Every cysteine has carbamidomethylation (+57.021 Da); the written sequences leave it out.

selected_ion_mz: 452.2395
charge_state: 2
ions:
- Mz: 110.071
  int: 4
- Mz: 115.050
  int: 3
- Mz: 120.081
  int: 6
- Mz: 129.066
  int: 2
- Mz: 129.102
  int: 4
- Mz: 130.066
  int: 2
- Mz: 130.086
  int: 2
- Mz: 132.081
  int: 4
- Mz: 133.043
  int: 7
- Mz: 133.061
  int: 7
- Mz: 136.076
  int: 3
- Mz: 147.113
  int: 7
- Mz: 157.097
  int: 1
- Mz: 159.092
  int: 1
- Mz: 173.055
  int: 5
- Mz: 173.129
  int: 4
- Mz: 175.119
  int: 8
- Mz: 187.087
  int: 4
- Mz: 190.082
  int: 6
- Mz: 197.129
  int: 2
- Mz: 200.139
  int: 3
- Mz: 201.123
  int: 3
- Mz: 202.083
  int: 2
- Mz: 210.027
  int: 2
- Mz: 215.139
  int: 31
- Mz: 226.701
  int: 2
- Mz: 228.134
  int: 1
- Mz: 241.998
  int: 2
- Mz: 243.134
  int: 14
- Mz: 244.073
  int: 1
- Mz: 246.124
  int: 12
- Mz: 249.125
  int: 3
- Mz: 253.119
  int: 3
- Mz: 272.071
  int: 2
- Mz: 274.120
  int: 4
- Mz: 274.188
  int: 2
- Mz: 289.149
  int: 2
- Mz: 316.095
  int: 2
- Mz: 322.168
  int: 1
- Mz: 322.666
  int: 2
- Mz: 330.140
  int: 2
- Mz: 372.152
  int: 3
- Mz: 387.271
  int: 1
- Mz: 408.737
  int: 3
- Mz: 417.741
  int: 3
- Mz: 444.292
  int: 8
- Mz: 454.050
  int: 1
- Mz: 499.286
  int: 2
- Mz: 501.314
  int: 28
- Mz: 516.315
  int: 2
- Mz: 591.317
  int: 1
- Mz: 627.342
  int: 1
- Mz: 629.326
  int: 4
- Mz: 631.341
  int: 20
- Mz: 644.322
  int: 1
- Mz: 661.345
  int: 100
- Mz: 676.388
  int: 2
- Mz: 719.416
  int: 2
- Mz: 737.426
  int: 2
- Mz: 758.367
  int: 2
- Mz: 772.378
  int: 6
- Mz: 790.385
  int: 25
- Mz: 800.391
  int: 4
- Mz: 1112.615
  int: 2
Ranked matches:
1) LECGGLVR	0.99
Modifications: only the fixed ones
Monoisotopic mass: 902.4644 Da
Precursor mass error: +0.1 ppm
Explained intensity: 59%
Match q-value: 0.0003
Protein match: Ubiquitin carboxyl-terminal hydrolase 20 (USP20, Q9Y2K6)
Peptide ends: one end was not made by the enzyme
Residues the ladder does not order: none
Assignments: {"y6": 661.35, "a2": 215.14, "y5": 501.31, "y7": 790.39, "b2": 243.13, "y1": 175.12, "y4": 444.29, "C(cam) immonium": 133.04, "y7-18": 772.38, "internal GG": 115.05, "y2": 274.19, "y6-17^2+": 322.67, "y6-17": 644.32, "internal GGL": 228.13, "y3": 387.27}

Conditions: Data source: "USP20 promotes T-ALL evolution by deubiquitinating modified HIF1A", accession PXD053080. Organism of origin: Homo sapiens. Conditions of this sample: material: cell lysate immunoprecipitate; genotype: USP20-Flag overexpression; treatment: anti-Flag (USP20-Flag) pull-down. Cleaved with trypsin. Instrument: Orbitrap Exploris 480. Fragments with a clear isotope pattern were recalculated as singly charged ions.